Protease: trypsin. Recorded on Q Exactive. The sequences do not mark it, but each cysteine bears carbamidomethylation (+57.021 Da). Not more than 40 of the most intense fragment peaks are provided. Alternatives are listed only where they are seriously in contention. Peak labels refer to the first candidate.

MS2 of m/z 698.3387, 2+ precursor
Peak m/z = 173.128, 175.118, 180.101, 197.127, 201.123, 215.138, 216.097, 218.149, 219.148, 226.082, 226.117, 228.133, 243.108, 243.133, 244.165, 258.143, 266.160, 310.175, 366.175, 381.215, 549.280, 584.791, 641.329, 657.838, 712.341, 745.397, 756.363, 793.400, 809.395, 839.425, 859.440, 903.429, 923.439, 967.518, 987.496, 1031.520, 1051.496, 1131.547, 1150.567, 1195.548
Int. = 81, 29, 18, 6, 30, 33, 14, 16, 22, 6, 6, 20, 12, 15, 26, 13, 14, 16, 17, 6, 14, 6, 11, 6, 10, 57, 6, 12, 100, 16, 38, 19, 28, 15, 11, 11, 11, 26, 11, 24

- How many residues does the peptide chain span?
  It has 12 residues.

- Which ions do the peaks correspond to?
  175.118 -> y1 +R | 549.280 -> y4 +NM[Oxidation]I | 712.341 -> y5 +Y | 809.395 -> y6 +P | 923.439 -> y7 +N | 1051.496 -> y8 +Q | 1195.548 -> y10 +GS | 201.123 -> b2 +SI | 258.143 -> b3 +G | 745.397 -> y6-CH4SO | 859.440 -> y7-CH4SO | 987.496 -> y8-CH4SO | 1131.547 -> y10-CH4SO | 173.128 -> a2 | 216.097 -> internal SQ | 243.108 -> internal QN

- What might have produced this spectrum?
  {"SIGSQNPYNM[Oxidation]IR": "99%"}

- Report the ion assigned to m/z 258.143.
  For m/z 258.143, the assignment is b3: the first 3 residues (SIG), charge 1+.